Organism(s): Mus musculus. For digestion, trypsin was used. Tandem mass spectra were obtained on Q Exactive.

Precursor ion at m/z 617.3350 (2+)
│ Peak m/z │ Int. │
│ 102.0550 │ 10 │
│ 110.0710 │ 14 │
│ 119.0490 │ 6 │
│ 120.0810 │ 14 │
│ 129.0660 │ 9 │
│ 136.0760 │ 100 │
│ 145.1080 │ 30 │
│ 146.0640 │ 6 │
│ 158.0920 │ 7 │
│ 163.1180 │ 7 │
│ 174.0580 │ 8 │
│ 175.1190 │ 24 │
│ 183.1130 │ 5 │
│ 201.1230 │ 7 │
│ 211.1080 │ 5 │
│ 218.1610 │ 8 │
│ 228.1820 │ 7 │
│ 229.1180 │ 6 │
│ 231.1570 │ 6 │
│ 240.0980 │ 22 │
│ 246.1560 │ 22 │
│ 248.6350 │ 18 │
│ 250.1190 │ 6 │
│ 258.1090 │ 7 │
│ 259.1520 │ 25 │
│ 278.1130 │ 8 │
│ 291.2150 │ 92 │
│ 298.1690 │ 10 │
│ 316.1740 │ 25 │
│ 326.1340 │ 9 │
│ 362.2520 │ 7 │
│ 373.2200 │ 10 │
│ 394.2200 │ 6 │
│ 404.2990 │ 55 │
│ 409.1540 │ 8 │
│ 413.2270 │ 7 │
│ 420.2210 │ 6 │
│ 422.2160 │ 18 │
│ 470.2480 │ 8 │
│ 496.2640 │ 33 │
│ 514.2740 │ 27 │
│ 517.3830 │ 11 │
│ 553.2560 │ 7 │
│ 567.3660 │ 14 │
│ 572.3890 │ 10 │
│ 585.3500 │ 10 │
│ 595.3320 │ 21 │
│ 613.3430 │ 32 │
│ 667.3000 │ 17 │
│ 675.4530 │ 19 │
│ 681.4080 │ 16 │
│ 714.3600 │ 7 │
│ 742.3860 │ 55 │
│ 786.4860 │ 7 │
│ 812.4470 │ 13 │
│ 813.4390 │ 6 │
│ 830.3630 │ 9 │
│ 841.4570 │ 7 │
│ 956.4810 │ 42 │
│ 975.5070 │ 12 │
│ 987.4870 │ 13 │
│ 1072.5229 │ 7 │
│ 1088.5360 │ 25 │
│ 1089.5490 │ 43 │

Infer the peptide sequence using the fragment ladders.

The uncharged mass of the precursor at m/z 617.3350 (2+) is 1232.655 Da.

For the y series, read from the C-terminus and start from water plus a proton (19.018):
y1 291.2150: +272.1972 = K(+144.10)
y2 404.2990: +113.0840 = L/I
y3 567.3660: +163.0670 = Y
y4 681.4080: +114.0420 = N
y5 812.4470: +131.0390 = M
y6 975.5070: +163.0600 = Y
Step from the final y ion to the whole peptide (MH+): 258.16 = N with the terminal +144.10

Stepping through the b ions from the N-terminus, beginning from a proton (1.007):
b1 259.1520: +258.1447 = N with the terminal +144.10
b2 422.2160: +163.0640 = Y
b3 553.2560: +131.0400 = M
b4 667.3000: +114.0440 = N
b5 830.3630: +163.0630 = Y
The gap from the last b ion to the whole peptide (MH+, less water) is 385.29, which corresponds to maybe K(+144.10) + L/I; order not shown

matched_peptide = (itraq4)-NYMNYLK(itraq4); calculated_mass = 1232.647 Da. The ladders do not distinguish L from I.

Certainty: 90%
Assigned peaks:
136.08: Imm-Y
145.11: intact tag
231.16: a1
259.15: b1
291.22: y1
394.22: a2
404.30: y2
409.15: internal YMN
422.22: b2
553.26: b3
567.37: y3
667.30: b4
681.41: y4
812.45: y5
830.36: b5
975.51: y6